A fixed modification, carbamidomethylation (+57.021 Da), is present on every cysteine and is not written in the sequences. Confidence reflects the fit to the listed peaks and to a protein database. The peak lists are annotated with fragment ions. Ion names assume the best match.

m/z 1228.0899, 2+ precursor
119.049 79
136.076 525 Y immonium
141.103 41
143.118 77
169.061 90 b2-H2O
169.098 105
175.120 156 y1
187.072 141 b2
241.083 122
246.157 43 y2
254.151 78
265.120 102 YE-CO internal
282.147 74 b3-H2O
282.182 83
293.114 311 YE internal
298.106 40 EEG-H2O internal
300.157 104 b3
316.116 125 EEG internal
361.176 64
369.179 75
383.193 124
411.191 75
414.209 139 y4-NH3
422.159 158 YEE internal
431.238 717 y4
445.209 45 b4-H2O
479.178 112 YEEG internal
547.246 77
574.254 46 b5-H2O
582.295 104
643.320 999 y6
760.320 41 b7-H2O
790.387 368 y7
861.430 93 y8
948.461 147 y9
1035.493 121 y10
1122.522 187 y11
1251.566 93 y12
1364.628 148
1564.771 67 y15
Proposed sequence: EGIYEEGISILESSSAFPDNAAR
ID confidence: very strong, 99%
Modifications: none; Elemental formula: C106H163N27O40; Error: +4.1 ppm; Bonds covered: 13 of 22; Taxon: Homo sapiens; Observed mass: 2454.165 Da; Residues whose order the peaks leave open: E1-G2, Y4-I8, S9-L11, P18-D19, N20-A21

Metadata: Sample: Homo sapiens. Fragmented by HCD.